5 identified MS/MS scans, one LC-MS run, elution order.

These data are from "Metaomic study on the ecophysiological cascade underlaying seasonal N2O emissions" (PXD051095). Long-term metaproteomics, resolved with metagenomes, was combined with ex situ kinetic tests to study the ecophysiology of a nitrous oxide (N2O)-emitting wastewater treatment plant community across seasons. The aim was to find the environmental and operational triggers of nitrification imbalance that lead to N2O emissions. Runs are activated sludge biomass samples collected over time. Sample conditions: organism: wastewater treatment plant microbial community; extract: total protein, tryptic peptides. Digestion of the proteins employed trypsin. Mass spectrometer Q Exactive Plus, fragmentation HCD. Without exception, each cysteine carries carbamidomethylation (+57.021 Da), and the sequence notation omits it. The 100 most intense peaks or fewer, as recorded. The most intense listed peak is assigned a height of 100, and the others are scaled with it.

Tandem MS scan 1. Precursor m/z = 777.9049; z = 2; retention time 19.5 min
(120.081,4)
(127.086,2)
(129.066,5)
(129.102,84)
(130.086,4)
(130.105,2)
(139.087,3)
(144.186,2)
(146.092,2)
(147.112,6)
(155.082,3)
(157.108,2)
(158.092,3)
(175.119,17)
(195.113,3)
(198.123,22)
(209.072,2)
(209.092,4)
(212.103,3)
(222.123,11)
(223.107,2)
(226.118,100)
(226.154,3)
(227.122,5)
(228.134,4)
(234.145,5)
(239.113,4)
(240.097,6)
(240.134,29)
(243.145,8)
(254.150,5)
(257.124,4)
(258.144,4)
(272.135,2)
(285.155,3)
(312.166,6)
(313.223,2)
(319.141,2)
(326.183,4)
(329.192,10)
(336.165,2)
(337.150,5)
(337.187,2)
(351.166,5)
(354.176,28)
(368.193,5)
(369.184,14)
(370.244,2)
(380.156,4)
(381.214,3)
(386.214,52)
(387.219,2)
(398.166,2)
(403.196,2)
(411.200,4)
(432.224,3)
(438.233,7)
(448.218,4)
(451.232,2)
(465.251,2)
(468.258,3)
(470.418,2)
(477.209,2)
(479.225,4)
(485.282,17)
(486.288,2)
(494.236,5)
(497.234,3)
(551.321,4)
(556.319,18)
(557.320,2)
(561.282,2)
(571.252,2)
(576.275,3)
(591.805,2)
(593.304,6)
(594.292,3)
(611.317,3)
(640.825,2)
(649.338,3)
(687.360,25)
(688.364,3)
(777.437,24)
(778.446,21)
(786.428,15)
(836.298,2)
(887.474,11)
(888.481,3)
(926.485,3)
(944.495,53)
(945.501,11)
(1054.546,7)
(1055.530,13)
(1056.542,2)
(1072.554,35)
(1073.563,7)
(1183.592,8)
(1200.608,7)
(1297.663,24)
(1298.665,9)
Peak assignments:
175.119 y1
329.192 y3
386.214 y4
485.282 y5
556.319 y6
687.360 y7
786.428 y8
887.474 y9
944.495 y10
1072.554 y11
1200.608 y12
1297.663 y13
649.338 y13^2
258.144 b2
611.317 b5
157.108 y1-H2O
158.092 y1-NH3
312.166 y3-NH3
369.184 y4-NH3
468.258 y5-NH3
926.485 y10-H2O
1054.546 y11-H2O
1055.530 y11-NH3
1183.592 y12-NH3
591.805 y12-H2O^2
640.825 y13-NH3^2
240.134 b2-H2O
337.187 b3-H2O
593.304 b5-H2O
594.292 b5-NH3
127.086 int GP-CO
155.082 int GP
198.123 int PQ-CO
212.103 int GPG
226.118 int PQ
226.154 int KP
228.134 int AVG
254.150 int VGP
257.124 int QQ
354.176 int PQQ
411.200 int PQQG
227.122 int PQ isotope
387.219 y4 isotope
486.288 y5 isotope
557.320 y6 isotope
688.364 y7 isotope
888.481 y9 isotope
945.501 y10 isotope
1056.542 y11-NH3 isotope
1073.563 y11 isotope
1298.665 y13 isotope
Best match: EKPQQGTVMAVGPGR
Confidence in the match: 0.99
Alternative assignments: none

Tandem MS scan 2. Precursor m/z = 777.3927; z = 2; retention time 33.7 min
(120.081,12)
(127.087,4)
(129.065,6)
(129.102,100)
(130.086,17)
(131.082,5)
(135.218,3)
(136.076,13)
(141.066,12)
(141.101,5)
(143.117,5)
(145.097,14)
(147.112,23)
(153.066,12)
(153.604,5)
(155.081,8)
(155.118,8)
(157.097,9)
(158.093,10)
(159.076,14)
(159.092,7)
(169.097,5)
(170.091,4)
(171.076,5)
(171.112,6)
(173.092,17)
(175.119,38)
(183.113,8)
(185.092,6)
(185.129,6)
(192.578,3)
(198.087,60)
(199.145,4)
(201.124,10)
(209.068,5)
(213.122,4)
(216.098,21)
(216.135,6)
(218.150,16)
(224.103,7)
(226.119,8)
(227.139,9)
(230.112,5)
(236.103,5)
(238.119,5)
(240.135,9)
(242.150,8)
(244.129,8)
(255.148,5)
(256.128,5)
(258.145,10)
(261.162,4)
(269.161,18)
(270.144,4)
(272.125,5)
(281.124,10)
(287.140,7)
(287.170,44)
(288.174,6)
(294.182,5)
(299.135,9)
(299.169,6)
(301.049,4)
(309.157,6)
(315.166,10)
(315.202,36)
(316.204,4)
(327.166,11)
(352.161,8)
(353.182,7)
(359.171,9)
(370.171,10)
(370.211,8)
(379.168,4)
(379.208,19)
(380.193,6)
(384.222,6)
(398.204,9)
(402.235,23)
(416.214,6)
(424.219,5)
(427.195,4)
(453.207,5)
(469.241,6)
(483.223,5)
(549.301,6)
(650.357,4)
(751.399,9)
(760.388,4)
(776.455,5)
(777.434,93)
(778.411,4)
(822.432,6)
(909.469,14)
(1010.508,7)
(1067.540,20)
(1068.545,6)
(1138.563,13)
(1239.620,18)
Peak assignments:
147.112 y1
218.150 y2
315.202 y3
402.235 y4
549.301 y5
650.357 y6
751.399 y7
822.432 y8
909.469 y9
1010.508 y10
1067.540 y11
1138.563 y12
1239.620 y13
159.076 b2
216.098 b3
315.166 b4
416.214 b5
129.102 y1-H2O
130.086 y1-NH3
201.124 y2-NH3
384.222 y4-H2O
141.066 b2-H2O
198.087 b3-H2O
398.204 b5-H2O
469.241 b6-H2O
131.082 a2
287.170 a4
226.119 int SGV-H2O
230.112 int TAG
238.119 int SPA-H2O
240.135 int GVT-H2O
244.129 int SGV
256.128 int SPA
258.145 int GVT
120.081 Imm-F
288.174 a4 isotope
316.204 y3 isotope
1068.545 y11 isotope
Best match: ASGVTAGTSATTFSPAK
Confidence in the match: 0.99
Alternative assignments: none

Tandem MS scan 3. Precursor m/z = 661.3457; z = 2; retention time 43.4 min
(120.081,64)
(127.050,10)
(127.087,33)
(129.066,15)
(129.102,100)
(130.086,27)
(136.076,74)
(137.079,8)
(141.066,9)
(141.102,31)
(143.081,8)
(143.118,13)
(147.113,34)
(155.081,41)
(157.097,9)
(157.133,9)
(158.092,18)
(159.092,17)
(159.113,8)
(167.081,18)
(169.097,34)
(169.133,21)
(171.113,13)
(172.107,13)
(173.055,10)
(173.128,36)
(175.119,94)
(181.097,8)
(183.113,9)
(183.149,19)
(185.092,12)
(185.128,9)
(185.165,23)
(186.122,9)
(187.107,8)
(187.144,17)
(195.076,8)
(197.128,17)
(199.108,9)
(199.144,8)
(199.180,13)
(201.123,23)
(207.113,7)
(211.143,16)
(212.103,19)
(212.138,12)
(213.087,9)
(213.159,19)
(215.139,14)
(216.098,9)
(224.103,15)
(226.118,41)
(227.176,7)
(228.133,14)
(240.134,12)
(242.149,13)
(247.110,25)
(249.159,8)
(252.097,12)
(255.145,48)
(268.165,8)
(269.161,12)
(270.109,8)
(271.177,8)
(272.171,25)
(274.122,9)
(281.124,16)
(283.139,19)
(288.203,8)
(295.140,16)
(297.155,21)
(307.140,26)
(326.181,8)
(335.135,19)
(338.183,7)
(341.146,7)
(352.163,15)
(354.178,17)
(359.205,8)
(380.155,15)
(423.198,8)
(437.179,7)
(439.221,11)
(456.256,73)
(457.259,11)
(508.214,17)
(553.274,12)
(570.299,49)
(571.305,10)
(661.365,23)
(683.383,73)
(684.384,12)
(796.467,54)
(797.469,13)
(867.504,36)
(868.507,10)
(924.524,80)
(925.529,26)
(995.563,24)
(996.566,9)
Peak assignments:
175.119 y1
272.171 y2
359.205 y3
456.256 y4
570.299 y5
683.383 y6
796.467 y7
867.504 y8
924.524 y9
995.563 y10
173.055 b2
158.092 y1-NH3
255.145 y2-NH3
553.274 y5-NH3
380.155 b5-H2O
437.179 b6-H2O
508.214 b7-H2O
226.118 int GPA
242.149 int GAI
270.109 int DGP
283.139 int GPAG
297.155 int PAGA
341.146 int DGPA
457.259 y4 isotope
571.305 y5 isotope
684.384 y6 isotope
797.469 y7 isotope
868.507 y8 isotope
925.529 y9 isotope
996.566 y10 isotope
Best match: GDGPAGAILNPSPR
Confidence in the match: 0.98
Alternative assignments: none

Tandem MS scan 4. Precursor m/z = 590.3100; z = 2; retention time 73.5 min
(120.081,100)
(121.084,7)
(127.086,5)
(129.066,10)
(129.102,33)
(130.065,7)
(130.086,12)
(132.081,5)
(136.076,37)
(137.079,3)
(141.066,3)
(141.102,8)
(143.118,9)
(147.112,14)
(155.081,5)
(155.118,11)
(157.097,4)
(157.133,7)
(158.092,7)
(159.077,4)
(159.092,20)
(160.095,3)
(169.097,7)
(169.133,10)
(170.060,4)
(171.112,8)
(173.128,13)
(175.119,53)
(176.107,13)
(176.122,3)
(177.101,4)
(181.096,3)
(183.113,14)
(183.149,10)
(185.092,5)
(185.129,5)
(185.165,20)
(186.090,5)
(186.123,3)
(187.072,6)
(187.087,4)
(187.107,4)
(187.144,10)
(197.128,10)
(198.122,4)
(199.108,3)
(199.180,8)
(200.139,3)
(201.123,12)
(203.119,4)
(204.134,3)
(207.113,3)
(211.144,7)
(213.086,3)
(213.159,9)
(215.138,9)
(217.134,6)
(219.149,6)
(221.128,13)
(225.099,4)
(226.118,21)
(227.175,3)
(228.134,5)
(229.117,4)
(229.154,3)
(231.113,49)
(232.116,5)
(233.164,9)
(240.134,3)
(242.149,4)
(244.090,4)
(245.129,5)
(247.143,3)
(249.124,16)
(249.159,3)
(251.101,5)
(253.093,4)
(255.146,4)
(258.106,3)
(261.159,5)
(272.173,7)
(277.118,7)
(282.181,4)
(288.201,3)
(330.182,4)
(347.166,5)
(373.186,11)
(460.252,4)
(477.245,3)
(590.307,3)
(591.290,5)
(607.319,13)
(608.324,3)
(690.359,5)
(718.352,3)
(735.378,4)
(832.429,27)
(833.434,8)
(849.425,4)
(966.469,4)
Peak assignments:
175.119 y1
347.166 y3
460.252 y4
607.319 y5
735.378 y6
832.429 y7
249.124 b2
158.092 y1-NH3
718.352 y6-NH3
231.113 b2-H2O
330.182 b3-H2O
221.128 a2
590.307 p^2
373.186 int PQF
120.081 Imm-F
121.084 Imm-F isotope
176.122 y1 isotope
232.116 b2-H2O isotope
608.324 y5 isotope
833.434 y7 isotope
Best match: FTVPQFIGDR
Confidence in the match: 0.99
Alternative assignments: none

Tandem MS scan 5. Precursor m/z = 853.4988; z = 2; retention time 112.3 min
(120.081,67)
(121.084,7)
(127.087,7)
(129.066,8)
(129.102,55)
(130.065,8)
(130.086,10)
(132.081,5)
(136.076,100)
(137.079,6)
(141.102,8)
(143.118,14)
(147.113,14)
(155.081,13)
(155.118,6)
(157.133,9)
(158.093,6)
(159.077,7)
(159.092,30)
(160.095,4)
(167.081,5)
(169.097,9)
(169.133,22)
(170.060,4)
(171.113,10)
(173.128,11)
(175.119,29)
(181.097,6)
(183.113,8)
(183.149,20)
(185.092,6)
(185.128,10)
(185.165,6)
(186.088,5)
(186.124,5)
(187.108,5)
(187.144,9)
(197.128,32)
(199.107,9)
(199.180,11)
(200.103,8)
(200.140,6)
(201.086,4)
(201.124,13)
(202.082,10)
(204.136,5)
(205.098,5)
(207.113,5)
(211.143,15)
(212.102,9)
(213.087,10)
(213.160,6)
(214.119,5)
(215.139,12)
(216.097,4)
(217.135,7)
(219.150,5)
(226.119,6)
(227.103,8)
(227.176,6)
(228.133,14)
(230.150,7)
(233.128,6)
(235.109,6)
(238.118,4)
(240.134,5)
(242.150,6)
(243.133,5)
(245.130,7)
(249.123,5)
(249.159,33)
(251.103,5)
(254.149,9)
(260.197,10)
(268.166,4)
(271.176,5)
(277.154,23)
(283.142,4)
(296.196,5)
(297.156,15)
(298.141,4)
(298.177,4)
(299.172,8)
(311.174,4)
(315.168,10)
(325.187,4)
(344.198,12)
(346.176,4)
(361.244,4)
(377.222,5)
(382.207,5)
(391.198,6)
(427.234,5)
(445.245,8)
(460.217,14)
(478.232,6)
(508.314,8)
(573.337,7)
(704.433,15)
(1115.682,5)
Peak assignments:
260.197 y2
361.244 y3
508.314 y4
704.433 y6
1115.682 y11
277.154 b2
391.198 b3
478.232 b4
460.217 b4-H2O
249.159 a2
200.103 int AGA
228.133 int GAV
242.150 int IAG
297.156 int INS-H2O
299.172 int AGAV
315.168 int INS
344.198 int PVF
445.245 int PVFT
573.337 int PVFTK
120.081 Imm-F
136.076 Imm-Y
121.084 Imm-F isotope
137.079 Imm-Y isotope
Best match: YINSIAGAVIPVFTKL
Confidence in the match: 0.99
Alternative assignments: none